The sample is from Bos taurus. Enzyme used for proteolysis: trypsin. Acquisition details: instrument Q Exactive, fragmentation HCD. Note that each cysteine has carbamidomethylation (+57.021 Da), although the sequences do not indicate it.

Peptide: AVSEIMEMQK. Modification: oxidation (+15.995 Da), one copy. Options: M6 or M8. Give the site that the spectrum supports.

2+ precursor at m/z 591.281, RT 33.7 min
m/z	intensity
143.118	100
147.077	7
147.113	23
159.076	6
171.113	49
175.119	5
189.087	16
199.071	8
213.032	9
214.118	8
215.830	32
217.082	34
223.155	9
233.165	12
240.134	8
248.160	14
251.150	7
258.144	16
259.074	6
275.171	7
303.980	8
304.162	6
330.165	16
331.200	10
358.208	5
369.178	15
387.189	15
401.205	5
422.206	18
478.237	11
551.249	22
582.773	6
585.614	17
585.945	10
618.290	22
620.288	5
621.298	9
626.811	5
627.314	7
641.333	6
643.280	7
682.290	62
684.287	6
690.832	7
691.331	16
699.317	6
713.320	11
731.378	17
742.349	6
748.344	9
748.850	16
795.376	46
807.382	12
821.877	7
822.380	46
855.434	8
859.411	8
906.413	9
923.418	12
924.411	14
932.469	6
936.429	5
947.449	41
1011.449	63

M8 fits y3 at 422.206 and y4 at 551.249; the alternative, M6, fails to. The modification is located at M8, i.e. AVSEIMEM(ox)QK.

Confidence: very high, 99%
Annotated peaks: y1 at 147.11 | y2 at 275.17 | y3 at 422.21 | y4 at 551.25 | y5 at 682.29 | y6 at 795.38 | y7 at 924.41 | y8 at 1011.45 | b2 at 171.11 | b3 at 258.14 | b4 at 387.19 | y3-CH4SO at 358.21 | y5-CH4SO at 618.29 | y6-CH4SO at 731.38 | y7-H2O at 906.41 | y8-CH4SO at 947.45 | b3-H2O at 240.13 | b4-H2O at 369.18 | b7-H2O at 742.35 | a2 at 143.12 | prec-NH3(2+) at 582.77 | internal-SE-CO at 189.09 | internal-SE-H2O at 199.07 | internal-SE at 217.08 | internal-SEI at 330.17